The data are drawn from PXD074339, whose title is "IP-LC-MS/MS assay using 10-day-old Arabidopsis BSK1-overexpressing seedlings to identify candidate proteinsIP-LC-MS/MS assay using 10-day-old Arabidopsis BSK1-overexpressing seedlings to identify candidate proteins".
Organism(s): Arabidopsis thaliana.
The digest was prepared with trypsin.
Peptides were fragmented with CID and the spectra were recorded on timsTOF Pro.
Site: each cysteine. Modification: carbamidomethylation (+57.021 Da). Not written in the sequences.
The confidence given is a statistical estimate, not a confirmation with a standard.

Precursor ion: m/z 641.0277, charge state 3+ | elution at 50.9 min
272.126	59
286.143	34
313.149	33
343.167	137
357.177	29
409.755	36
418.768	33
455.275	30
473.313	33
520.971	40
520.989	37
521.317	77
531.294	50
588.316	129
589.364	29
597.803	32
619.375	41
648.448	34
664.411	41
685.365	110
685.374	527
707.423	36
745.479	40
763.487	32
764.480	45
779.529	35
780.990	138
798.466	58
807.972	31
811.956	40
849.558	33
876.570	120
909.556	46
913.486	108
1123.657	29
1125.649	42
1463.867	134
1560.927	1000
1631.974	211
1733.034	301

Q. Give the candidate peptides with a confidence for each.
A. TSTAPPLKLVDLPGLDQR (near certain, 99%)

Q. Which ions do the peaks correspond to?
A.
ion	m/z
b3-H2O	272.126
y5-NH3++	286.143
b4-H2O	343.167
b9++	455.275
y4	531.294
y5	588.316
internal-PPLKLV	648.448
y6	685.365
y7	798.466
y15-NH3++	807.972
b9	909.556
y8	913.486
b11	1123.657
y10	1125.649
y13	1463.867
y14	1560.927
y15	1631.974
y16	1733.034

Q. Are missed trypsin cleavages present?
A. 1: after K8.

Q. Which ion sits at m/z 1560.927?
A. Peak m/z 1560.927 -> y14: the last 14 residues (PPLKLVDLPGLDQR), charge 1+.